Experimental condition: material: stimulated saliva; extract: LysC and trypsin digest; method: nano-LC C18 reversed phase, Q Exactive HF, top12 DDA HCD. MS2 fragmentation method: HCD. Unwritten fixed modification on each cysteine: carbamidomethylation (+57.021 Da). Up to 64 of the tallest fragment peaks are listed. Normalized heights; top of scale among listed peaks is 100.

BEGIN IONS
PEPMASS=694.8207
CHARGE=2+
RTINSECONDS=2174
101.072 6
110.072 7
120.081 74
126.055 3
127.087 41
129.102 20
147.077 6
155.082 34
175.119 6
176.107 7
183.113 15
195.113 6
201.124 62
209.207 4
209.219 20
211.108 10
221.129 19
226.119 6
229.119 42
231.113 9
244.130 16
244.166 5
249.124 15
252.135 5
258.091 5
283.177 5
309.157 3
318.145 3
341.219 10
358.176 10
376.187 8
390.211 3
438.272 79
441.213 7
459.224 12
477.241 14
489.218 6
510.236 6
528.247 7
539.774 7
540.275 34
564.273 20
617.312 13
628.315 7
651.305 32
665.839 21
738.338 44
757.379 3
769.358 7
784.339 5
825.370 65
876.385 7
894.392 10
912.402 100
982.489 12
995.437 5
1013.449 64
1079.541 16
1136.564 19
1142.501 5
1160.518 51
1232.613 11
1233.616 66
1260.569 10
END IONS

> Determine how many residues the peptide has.
It contains 13 residues.

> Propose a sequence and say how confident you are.
EVFTSSSSSSSRQ 0.99

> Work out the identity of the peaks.
  147.077 y1 +Q
  390.211 y3 +SR
  1013.449 y10
  1160.518 y11 +F
  229.119 b2 +EV
  376.187 b3 +F
  477.241 b4 +T
  564.273 b5 +S
  651.305 b6 +S
  738.338 b7 +S
  825.370 b8 +S
  912.402 b9 +S
  995.437 y10-H2O
  1142.501 y11-H2O
  211.108 b2-H2O
  358.176 b3-H2O
  459.224 b4-H2O
  894.392 b9-H2O
  201.124 a2
  221.129 internal-FT-CO
  231.113 internal-FT-H2O
  249.124 internal-FT
  101.072 immonium Q
  120.081 immonium F